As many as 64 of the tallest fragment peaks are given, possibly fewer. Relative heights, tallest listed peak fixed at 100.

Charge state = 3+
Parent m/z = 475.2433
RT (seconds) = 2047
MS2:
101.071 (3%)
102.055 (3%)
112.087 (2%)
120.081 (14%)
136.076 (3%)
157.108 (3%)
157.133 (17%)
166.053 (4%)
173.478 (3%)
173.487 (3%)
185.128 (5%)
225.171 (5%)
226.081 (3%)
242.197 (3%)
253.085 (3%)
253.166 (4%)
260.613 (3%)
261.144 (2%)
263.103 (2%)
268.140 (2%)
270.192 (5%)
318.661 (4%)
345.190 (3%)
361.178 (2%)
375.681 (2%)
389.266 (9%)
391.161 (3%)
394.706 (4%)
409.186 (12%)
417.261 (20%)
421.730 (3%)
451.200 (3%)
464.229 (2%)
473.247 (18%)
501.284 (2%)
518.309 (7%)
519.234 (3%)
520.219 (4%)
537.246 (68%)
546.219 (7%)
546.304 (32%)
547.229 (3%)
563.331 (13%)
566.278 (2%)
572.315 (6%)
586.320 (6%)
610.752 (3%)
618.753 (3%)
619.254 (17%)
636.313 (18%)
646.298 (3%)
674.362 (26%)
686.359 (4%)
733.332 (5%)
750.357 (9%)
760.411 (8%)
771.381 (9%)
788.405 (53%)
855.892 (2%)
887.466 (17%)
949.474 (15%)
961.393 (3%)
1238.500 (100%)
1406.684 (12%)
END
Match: RLFEQNVQRSM(+15.99) 0.99
PTMs: oxidation on M11 | Formula: C59H98N20O19S | Monoisotopic mass: 1422.7038 Da | Intensity explained: 61% | Taxon: Homo sapiens | Neutral mass: 1422.708 Da | Order not shown by the fragments: R1-L2
Labelled peaks: 166.053 (y1+) | 253.085 (y2+) | 409.186 (y3+) | 537.246 (y4+) | 636.313 (y5+) | 318.661 (y5++) | 750.357 (y6+) | 375.681 (y6++) | 270.192 (b2+) | 417.261 (b3+) | 546.304 (b4+) | 674.362 (b5+) | 788.405 (b6+) | 394.706 (b6++) | 887.466 (b7+) | 586.320 (b9++) | 345.190 (y3-CH4SO+) | 473.247 (y4-CH4SO+) | 519.234 (y4-H2O+) | 520.219 (y4-NH3+) | 260.613 (y4-NH3++) | 572.315 (y5-CH4SO+) | 686.359 (y6-CH4SO+) | 733.332 (y6-NH3+) | 253.166 (b2-NH3+) | 771.381 (b6-NH3+) | 242.197 (a2+) | 389.266 (a3+) | 518.309 (a4+) | 760.411 (a6+) | 101.071 (imm Q) | 102.055 (imm E) | 112.087 (imm R-NH3) | 120.081 (imm F)

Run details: The sample was obtained from Homo sapiens. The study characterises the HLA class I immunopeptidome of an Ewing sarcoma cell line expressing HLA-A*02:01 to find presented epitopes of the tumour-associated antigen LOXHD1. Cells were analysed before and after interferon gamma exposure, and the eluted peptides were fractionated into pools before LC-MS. Experimental condition: run type: fraction series; strain: SK-N-MC expressing HLA-A*02:01; material: cells; health: Ewing sarcoma; treatment: untreated; extract: HLA class I peptides (bb7.2 immunoprecipitation); fraction: 8. The peptides were measured without protease digestion. The peptides were measured on Orbitrap Fusion.